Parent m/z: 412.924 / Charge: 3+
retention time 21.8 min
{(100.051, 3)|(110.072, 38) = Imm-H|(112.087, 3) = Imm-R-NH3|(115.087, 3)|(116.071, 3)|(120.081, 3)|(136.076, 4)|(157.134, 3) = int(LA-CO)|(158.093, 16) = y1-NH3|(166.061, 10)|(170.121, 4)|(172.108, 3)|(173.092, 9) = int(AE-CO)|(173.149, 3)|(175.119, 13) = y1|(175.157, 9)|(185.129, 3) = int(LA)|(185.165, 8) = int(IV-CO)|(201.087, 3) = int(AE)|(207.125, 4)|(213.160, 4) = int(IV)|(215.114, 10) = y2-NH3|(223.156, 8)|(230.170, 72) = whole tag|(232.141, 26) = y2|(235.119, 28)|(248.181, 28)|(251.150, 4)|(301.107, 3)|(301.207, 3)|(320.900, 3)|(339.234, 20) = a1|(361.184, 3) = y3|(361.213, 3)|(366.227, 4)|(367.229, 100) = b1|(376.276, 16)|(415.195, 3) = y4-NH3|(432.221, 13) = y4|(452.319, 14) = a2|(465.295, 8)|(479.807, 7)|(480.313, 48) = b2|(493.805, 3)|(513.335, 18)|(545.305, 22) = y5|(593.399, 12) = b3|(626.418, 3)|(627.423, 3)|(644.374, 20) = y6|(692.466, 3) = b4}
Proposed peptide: (+229.16)-HIIVLAEGR (confidence 99%)
Molecular formula: C53[13C]4H98N15[15N]O14
Monoisotopic mass: 1235.7553 Da
Intensity explained: 71%
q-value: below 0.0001
Residues whose order the peaks leave open: none

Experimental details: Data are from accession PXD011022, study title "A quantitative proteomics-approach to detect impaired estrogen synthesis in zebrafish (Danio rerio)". Species: Danio rerio. The sample: material: testis; time: 21 days exposure. Enzyme used for proteolysis: trypsin. Note that the instrument was Q Exactive.